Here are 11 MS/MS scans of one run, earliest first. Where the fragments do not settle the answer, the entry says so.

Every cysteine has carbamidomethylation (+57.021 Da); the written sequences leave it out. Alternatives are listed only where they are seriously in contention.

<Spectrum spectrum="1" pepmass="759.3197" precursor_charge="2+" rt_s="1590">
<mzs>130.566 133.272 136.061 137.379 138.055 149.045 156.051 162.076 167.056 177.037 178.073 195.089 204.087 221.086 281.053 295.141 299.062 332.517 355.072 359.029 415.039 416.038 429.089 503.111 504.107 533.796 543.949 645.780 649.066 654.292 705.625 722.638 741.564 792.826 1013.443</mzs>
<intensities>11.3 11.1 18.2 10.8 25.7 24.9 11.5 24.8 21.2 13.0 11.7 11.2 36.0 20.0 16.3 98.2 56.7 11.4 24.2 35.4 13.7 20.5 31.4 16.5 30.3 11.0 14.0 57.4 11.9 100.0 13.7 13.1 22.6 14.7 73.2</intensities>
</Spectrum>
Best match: unassigned

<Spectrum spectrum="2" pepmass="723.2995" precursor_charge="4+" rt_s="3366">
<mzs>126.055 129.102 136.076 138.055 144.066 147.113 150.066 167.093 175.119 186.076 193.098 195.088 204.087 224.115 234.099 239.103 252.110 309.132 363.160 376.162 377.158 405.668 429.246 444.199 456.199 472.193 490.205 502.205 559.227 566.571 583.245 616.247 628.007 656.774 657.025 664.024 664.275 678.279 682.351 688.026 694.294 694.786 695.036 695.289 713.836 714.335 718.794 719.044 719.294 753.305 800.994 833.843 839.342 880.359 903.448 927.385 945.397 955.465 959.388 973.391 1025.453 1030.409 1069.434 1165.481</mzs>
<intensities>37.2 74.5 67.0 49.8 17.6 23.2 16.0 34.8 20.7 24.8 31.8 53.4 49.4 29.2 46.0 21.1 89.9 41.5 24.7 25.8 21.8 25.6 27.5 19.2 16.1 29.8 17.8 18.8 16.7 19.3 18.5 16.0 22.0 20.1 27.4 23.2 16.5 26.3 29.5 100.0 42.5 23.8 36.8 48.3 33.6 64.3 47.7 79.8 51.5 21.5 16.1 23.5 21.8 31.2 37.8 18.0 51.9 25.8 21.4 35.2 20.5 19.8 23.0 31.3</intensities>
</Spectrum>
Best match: no reliable match

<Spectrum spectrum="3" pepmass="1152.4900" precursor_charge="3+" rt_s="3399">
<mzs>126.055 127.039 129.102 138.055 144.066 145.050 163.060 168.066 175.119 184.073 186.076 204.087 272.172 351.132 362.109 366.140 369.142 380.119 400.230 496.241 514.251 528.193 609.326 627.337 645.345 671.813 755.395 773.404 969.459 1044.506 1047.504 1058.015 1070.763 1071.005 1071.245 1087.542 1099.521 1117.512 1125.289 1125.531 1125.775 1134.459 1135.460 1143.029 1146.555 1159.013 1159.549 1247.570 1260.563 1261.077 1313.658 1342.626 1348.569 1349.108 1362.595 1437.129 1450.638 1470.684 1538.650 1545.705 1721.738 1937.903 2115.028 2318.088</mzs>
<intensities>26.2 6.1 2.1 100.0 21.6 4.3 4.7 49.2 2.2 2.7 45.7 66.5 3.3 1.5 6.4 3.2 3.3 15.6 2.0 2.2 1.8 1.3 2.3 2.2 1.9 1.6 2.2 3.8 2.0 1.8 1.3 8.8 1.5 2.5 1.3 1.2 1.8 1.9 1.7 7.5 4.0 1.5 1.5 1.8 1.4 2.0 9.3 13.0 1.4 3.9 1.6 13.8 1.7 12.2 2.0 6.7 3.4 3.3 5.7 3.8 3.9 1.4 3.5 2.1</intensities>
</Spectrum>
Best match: unknown

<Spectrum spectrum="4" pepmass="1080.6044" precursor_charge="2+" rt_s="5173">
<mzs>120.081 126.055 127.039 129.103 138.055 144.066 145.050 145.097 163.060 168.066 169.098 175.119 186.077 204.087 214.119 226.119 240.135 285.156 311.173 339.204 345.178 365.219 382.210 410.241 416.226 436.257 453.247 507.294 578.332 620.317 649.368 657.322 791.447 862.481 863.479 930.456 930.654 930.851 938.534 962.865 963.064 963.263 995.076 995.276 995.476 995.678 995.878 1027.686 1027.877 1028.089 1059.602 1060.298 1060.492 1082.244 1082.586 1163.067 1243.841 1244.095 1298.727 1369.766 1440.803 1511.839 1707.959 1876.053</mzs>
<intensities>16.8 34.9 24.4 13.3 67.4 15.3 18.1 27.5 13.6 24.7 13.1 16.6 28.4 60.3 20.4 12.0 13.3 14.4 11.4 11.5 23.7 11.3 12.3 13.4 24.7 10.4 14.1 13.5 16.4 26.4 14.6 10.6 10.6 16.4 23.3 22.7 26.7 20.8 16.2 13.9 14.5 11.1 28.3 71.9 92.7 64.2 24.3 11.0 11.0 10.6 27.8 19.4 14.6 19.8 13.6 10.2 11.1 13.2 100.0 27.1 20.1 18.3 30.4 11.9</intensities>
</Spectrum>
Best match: AAAAPAPVAAAPAAPVPSPAPAAPR
Reliability: probable, 90%
Modifications: none
Order taken from the database: P7-V8, P12-A14, P15-V16, P17-P24
Fragment matches: y14 (1298.727); y19 (1707.959); y11 (1059.602); y15 (1369.766); y9 (863.479); b3 (214.119); y16 (1440.803); y17 (1511.839); y1 (175.119); b11 (862.481); y21^2 (938.534); b8 (649.368); b4 (285.156); b6 (453.247); int(PAPVAA) (507.294); int(PVAAA) (410.241); int(AAP) (240.135); b5 (382.210); y21 (1876.053); int(APVA) (339.204); int(AAAP) (311.173); int(PAPV) (365.219); b10 (791.447); int(PAPVA) (436.257)

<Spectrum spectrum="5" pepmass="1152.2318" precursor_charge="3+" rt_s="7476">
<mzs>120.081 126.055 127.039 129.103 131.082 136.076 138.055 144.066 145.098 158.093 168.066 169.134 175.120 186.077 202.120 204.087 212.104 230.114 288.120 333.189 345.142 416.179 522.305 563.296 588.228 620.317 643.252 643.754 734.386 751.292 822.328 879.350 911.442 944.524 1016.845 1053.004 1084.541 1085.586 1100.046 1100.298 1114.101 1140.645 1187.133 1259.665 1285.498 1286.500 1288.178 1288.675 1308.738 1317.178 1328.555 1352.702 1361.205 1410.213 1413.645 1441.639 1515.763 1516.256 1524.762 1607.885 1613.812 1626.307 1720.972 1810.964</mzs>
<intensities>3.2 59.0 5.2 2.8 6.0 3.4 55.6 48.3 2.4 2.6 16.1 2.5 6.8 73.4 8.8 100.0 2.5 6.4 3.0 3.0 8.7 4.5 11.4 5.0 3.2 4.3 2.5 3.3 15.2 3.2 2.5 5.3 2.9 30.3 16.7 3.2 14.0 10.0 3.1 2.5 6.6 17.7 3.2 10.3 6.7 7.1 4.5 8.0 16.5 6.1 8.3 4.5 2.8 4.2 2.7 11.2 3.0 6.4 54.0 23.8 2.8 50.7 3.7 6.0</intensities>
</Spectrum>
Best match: not identified

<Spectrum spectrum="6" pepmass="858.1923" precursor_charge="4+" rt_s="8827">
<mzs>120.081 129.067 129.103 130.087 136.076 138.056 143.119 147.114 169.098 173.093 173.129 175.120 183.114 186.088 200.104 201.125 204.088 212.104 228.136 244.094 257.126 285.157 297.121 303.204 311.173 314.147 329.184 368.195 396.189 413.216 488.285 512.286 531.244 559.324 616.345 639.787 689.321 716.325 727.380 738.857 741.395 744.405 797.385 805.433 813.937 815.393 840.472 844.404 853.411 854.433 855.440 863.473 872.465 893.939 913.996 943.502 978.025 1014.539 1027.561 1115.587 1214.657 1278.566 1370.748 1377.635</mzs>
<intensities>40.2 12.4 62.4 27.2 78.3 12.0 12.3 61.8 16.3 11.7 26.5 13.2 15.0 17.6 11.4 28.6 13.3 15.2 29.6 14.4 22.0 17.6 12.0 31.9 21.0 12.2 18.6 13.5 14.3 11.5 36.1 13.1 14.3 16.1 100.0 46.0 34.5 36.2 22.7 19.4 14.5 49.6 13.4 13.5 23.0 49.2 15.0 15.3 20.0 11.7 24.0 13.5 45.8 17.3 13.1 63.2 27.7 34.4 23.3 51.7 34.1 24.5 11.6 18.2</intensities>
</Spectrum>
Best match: unidentified
Part of the spectrum fits: VTSDQGQVYDQGVVQTVQQGVVTAAQQGAGQGVK, 4+, precursor 858.44. Ions: y1 (147.114); b2 (201.125); y3 (303.204); y5 (488.285); b5 (531.244); y7 (616.345); b7 (716.325); y8 (744.405); b8 (815.393); y9 (872.465); y11 (1014.539); y12 (1115.587); y13 (1214.657); b12 (1278.566); y15 (1370.748); b13 (1377.635)

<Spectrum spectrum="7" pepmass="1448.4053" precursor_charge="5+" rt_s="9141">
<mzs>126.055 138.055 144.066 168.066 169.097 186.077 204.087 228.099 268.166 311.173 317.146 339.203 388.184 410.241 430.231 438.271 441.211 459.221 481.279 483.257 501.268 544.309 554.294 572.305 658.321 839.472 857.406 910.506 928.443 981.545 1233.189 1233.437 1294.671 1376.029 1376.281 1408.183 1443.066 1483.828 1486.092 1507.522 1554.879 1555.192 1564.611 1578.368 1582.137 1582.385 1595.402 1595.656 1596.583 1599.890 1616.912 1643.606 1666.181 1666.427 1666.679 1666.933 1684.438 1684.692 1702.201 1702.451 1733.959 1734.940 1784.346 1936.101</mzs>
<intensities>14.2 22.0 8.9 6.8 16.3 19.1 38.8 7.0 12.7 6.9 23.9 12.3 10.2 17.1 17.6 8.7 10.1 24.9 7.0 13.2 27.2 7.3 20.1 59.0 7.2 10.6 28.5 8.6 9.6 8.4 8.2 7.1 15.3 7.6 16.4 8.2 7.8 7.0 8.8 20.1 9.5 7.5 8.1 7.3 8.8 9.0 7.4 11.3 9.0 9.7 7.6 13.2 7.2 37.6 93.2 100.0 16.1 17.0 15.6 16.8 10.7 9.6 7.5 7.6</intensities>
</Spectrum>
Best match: no reliable match

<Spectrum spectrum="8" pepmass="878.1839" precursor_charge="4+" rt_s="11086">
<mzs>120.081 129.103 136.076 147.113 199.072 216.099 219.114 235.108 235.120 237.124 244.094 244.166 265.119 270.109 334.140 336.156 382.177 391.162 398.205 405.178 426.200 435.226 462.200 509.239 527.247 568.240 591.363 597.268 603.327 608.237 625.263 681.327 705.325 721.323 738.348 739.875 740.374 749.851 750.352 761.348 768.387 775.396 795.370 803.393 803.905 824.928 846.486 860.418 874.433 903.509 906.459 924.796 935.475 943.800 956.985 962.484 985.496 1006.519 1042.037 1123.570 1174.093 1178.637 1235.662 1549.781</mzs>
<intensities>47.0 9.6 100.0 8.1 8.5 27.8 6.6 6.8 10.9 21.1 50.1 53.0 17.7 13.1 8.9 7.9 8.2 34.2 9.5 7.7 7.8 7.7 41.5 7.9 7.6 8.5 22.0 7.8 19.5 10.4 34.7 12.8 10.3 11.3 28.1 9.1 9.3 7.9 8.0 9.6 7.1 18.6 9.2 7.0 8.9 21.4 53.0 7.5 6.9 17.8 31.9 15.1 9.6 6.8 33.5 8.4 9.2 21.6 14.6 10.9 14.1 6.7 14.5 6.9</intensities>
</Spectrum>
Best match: no confident match

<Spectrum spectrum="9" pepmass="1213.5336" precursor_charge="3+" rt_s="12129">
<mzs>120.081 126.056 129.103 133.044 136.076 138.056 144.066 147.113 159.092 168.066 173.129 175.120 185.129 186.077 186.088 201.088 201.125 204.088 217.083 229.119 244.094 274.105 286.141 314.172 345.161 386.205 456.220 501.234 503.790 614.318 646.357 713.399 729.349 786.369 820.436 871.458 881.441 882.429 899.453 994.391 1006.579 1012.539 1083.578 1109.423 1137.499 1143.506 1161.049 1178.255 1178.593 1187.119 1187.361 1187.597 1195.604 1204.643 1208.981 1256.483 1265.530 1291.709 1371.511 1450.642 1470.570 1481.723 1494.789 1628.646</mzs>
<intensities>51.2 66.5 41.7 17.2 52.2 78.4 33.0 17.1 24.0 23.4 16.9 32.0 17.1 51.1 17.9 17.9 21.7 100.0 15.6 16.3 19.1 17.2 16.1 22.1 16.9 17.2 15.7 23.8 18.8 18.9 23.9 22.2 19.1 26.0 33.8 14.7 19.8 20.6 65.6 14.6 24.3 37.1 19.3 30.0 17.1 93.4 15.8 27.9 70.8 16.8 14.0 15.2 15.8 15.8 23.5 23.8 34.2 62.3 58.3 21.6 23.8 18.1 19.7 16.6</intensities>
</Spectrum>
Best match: not identified

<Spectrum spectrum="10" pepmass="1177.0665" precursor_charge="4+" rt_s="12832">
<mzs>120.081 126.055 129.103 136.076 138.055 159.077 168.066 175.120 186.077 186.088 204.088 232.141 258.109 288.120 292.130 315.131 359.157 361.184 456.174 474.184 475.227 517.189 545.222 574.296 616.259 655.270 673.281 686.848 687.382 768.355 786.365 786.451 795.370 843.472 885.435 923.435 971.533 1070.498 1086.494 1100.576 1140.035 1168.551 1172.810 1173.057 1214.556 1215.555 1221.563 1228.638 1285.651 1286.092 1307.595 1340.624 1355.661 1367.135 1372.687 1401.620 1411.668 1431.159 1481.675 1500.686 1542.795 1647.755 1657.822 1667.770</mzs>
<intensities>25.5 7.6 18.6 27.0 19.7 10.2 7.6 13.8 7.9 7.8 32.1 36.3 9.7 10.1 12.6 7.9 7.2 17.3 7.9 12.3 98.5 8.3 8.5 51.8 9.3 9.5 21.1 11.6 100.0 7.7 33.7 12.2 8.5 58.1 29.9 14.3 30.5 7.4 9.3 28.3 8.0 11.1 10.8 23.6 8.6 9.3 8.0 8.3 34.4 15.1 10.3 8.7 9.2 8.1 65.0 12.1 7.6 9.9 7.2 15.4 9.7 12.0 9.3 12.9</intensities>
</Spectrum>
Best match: no confident match

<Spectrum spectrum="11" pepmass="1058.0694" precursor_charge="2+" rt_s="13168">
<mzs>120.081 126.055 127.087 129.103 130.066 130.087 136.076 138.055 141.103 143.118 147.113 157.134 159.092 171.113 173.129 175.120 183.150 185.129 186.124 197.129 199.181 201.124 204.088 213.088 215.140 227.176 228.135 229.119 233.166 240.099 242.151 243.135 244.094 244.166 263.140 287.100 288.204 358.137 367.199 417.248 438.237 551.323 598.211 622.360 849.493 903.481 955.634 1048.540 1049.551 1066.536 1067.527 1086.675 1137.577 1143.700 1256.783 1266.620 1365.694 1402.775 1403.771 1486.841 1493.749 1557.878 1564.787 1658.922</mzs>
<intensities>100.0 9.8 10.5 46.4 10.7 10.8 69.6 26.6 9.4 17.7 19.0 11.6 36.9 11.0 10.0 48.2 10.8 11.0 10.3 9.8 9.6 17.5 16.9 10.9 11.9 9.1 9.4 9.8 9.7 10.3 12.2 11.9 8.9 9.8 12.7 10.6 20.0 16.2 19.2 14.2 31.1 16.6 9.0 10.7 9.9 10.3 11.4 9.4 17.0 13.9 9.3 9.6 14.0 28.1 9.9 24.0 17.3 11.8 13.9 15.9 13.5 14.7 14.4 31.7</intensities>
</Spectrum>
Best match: (-17.03)-QLAAALAQVEAYCVDVAALR
Reliability: secure, 99%
Modifications: cyclisation to pyroglutamate on the N-terminus
Order taken from the database: Q1-A4, C13-A18
Fragment matches: Imm-Y (136.076); y1 (175.120); b5 (438.237); y11 (1266.620); y2 (288.204); b4 (367.199); y12 (1365.694); b6 (551.323); y14 (1564.787); y10 (1137.577); y9 (1066.536); y13 (1493.749); int(VAA) (242.151); b7 (622.360); y8 (903.481); b9 (849.493); a2 (197.129)

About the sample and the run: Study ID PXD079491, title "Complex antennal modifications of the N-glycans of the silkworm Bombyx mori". Sample source (organism): Bombyx mori. Recorded for this sample: extract: HILIC glycopeptide enrichment, trypsin in-solution digest. The protein sample was treated with trypsin for digestion. Mass spectrometer: Q Exactive HF. Fragmentation method: HCD.